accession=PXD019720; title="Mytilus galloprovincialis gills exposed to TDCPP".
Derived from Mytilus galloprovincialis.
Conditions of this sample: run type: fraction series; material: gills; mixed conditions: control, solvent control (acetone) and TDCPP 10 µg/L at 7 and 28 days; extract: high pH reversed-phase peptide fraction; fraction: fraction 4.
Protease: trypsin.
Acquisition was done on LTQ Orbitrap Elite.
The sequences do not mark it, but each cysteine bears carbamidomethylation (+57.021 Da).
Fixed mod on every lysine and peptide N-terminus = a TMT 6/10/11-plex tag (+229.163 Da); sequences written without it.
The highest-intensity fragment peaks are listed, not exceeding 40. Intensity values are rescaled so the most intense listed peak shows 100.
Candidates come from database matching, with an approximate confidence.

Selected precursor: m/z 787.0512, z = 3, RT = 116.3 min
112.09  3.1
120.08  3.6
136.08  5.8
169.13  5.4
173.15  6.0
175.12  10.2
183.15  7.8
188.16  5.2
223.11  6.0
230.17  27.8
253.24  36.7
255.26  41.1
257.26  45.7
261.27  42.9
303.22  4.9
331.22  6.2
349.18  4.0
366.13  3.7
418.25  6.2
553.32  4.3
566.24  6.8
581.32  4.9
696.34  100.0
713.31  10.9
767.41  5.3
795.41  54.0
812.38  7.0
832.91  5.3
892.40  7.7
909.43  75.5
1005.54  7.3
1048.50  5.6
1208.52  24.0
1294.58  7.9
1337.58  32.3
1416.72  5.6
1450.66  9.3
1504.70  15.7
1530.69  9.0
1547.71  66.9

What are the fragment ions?
y1+ +R 175.12
y3+ +SS 349.18
y5+ +GC 566.24
y6+ +F 713.31
y7+ +V 812.38
y8+ +P 909.43
b1+ +T 331.22
b2+ +S 418.25
b3+ +Y 581.32
b4+ +D 696.34
b5+ +V 795.41
b7+ +PI 1005.54
y8-NH3+ 892.40
y9-NH3+ 1048.50
y10-NH3+ 1208.52
y11-NH3+ 1337.58
y12-NH3+ 1450.66
y13-NH3+ 1547.71
a1+ 303.22
a3+ 553.32
int. SYD 366.13
imm(R-NH3) 112.09
imm(F) 120.08
imm(Y) 136.08
tag ion 230.17

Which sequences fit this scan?
TSYDVPIECRPVFGCSSR - almost certain, 99%

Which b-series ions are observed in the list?
b1, b2, b3, b4, b5 and b7.

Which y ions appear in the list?
y1, y3, y5, y6, y7 and y8.

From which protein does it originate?
DUF19 domain-containing protein (MGAL_10B081069, A0A8B6EV33), residues 20 to 37.

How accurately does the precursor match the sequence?
Referenced to the computed m/z of 787.0506, the error is +0.8 ppm.